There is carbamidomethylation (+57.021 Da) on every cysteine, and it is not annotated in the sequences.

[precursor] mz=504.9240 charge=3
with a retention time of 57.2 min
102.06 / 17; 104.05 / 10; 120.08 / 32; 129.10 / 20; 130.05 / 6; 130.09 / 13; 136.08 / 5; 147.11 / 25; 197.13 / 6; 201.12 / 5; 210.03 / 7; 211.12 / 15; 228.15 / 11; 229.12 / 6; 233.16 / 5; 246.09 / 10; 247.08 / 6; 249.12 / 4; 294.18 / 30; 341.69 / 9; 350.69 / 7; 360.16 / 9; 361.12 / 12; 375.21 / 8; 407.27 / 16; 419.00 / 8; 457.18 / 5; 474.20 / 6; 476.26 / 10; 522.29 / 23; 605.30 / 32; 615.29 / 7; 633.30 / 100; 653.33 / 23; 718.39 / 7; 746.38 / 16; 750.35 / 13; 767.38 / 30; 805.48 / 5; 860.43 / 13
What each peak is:
147.11: y1
294.18: y2
407.27: y3
522.29: y4
653.33: y5
767.38: y6
228.15: b2
375.21: b3
633.30: b5
746.38: b6
860.43: b7
129.10: y1-H2O
130.09: y1-NH3
750.35: y6-NH3
211.12: b2-NH3
615.29: b5-H2O
605.30: a5
718.39: a6
201.12: internal DL-CO
229.12: internal DL
246.09: internal NM
247.08: internal MD
360.16: internal MDL
361.12: internal NMD
474.20: internal LNMD
102.06: imm(E)
104.05: imm(M)
120.08: imm(F)
Putative peptide: ARFEELNMDLFK, firm
Modifications: none; Formula: C68H105N17O20S; Calculated mass: 1511.7442 Da; Bond coverage: 9 of 11; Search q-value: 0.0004; Protein: Endoplasmic reticulum chaperone BIP (LOC116298213, A0A6P8IAZ2); Location: 332-343; Neutral mass: 1511.750 Da

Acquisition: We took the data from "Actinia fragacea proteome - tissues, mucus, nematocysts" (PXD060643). Species: Actinia fragacea. Conditions of this sample: extract: SDT buffer protein extract, trypsin digest. Proteins were digested with trypsin. MS2 spectra: HCD, acquired on Q Exactive HF.